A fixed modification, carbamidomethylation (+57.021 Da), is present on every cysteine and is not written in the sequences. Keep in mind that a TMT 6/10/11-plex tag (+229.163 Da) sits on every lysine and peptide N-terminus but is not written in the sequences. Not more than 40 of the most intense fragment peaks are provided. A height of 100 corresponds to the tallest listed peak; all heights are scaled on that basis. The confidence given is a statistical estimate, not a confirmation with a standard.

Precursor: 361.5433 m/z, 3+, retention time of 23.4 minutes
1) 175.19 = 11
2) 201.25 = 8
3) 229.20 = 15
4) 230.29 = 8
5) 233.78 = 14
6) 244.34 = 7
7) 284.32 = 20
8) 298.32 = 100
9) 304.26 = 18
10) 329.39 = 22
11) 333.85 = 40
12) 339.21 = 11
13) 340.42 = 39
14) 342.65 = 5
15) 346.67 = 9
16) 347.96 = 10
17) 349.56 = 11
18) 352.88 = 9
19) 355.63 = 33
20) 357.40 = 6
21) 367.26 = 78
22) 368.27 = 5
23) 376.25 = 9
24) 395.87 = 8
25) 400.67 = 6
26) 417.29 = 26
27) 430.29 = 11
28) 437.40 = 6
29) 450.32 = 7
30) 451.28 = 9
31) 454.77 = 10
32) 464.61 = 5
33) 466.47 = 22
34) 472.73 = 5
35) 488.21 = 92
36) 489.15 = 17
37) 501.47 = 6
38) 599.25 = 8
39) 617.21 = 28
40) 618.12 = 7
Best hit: HVEALER [fairly confident]
PTMs: only the fixed ones; Elemental formula: C44[13C]4H80N13[15N]O14; Monoisotopic mass: 1081.6083 Da; Mass error: -0.2 ppm; Bond coverage: 6 of 6; Measured neutral mass: 1081.608 Da
Assigned peaks: 175.19 y1, 233.78 b2^2, 298.32 b3^2, 304.26 y2, 333.85 b4^2, 339.21 a1, 355.63 p-18^3, 367.26 b1, 368.27 b1 iso1, 417.29 y3, 454.77 b6^2, 466.47 b2, 488.21 y4, 489.15 y4 iso1, 617.21 y5, 618.12 y5 iso1

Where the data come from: Organism: Mus musculus. Proteins were subjected to digestion with trypsin. Fragmented using CID. Fragment tolerance: 0.5 m/z.